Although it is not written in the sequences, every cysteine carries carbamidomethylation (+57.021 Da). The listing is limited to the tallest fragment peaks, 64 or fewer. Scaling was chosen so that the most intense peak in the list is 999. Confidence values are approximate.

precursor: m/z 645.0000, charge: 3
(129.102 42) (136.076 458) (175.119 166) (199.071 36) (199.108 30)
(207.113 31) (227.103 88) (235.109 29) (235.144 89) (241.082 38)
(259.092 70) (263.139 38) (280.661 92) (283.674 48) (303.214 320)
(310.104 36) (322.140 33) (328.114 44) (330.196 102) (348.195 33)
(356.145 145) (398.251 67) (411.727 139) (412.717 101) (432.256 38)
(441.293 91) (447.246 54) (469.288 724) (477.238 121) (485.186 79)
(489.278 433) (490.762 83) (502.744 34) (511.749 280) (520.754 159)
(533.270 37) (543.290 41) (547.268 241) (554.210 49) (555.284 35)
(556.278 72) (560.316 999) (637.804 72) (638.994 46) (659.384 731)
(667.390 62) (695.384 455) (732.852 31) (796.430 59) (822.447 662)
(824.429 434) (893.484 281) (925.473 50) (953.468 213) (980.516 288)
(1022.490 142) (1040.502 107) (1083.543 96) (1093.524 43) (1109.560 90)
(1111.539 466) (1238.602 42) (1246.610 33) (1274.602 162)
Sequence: RLGAAPEEESAYVAGEKR
Conf.: 0.99
Chemical formula: C82H133N25O29 | Organism: Homo sapiens | Measured neutral mass: 1931.978 Da | Order not fixed by the main ion series: R1-A4
Marked peaks: {"imm. Y": 136.076, "y1+": 175.119, "int. PE-CO": 199.108, "int. AY-CO": 207.113, "int. PE": 227.103, "int. AY": 235.109, "int. YV-CO": 235.144, "int. EE-H2O": 241.082, "int. EE": 259.092, "int. YV": 263.139, "y5++": 280.661, "b6++": 283.674, "y2+": 303.214, "int. SAY": 322.140, "y6++": 330.196, "b7++": 348.195, "int. PEE": 356.145, "b4+": 398.251, "y7++": 411.727, "b8++": 412.717, "y3+": 432.256, "a5+": 441.293, "y8++": 447.246, "b5+": 469.288, "b9++": 477.238, "int. PEEE": 485.186, "y4+": 489.278, "y9++": 490.762, "b10-H2O++": 511.749, "b10++": 520.754, "y5-NH3+": 543.290, "b11-H2O++": 547.268, "y10++": 555.284, "b11++": 556.278, "y5+": 560.316, "b12++": 637.804, "prec-H2O+++": 638.994, "y6+": 659.384, "a7+": 667.390, "b7+": 695.384, "y13++": 732.852, "a8+": 796.430, "y7+": 822.447, "b8+": 824.429, "y8+": 893.484, "a9+": 925.473, "b9+": 953.468, "y9+": 980.516, "b10-H2O+": 1022.490, "b10+": 1040.502, "a11+": 1083.543, "b11-H2O+": 1093.524, "y10+": 1109.560, "b11+": 1111.539, "y11+": 1238.602, "a12+": 1246.610, "b12+": 1274.602}

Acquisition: The sample analysed here came from Homo sapiens. Fragmentation = HCD.